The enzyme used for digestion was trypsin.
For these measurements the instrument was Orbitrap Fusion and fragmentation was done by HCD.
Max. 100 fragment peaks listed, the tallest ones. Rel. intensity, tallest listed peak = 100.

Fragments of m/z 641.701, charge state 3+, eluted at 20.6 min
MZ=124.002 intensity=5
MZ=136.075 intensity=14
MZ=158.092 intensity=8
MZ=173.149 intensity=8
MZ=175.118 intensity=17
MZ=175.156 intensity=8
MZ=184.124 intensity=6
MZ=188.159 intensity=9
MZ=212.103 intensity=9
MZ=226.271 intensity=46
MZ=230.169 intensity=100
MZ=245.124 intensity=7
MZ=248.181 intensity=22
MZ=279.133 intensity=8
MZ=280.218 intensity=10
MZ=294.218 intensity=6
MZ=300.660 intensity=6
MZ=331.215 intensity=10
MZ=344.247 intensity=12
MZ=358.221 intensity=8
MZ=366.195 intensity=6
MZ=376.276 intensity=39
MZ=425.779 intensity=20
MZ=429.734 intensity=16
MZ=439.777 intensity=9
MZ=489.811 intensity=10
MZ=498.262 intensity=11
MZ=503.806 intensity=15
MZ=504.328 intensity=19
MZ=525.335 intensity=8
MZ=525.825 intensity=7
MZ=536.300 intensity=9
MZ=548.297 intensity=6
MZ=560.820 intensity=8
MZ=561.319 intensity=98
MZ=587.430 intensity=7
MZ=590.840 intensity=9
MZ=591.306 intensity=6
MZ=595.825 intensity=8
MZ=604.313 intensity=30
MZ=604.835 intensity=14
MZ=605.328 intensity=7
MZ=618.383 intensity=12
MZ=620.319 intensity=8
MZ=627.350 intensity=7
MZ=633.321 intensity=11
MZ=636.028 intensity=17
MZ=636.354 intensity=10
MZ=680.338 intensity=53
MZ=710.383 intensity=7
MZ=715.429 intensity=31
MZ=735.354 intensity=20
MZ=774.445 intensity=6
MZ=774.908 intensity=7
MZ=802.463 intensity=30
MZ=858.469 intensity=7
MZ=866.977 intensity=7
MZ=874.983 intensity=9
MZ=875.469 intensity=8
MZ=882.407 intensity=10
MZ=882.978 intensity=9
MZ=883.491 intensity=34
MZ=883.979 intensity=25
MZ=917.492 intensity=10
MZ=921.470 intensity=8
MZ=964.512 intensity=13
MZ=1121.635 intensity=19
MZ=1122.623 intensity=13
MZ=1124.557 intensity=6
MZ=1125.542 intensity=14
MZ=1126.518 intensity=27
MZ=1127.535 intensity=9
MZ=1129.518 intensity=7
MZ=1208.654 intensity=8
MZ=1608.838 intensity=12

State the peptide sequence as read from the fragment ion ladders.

The precursor m/z of 641.701 at charge 3+ translates to a neutral mass of 1922.081 Da.

Here is the y series, read from the C-terminus and starting from water plus a proton (19.018):
y1 376.276: +357.258 = K(+229.16)
y2 504.328: +128.052 = Q
y3 618.383: +114.055 = N
y4 715.429: +97.046 = P
y5 802.463: +87.034 = S
y6 917.492: +115.029 = D
Step from the final y ion to the whole peptide (MH+): 1005.60 = a gap, left open

b ladder as read from the N-terminus, with a proton (1.007) as the base:
b1 587.430: +586.423 = K(+229.16) with the terminal +229.16
b 1121.635: +534.205 = a gap, left open
b 1208.654: +87.019 = S

Given the precursor mass, the b ion at 587.430 and the y ion at 917.492 break bonds that are 419.17 apart: a gap, left open

Partial sequence: (tmt)-K(tmt)[419.17 Da]DSPNQK(tmt).

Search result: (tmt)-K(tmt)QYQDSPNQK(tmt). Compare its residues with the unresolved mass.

419.17: QYQ, 419.180 by calculation
Calculated mass 1922.083 Da; observed 1922.081 Da.

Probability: 99%
Assignments: 376.276 -> y1, 504.328 -> y2, 618.383 -> y3, 715.429 -> y4, 358.221 -> y4²⁺, 802.463 -> y5, 917.492 -> y6, 587.430 -> b1, 294.218 -> b1²⁺, 439.777 -> b3²⁺, 503.806 -> b4²⁺, 1121.635 -> b5, 561.319 -> b5²⁺, 1208.654 -> b6, 604.835 -> b6²⁺, 710.383 -> b8²⁺, 595.825 -> b6-H2O²⁺, 636.028 -> p-NH3³⁺, 136.075 -> immonium Y, 230.169 -> whole tag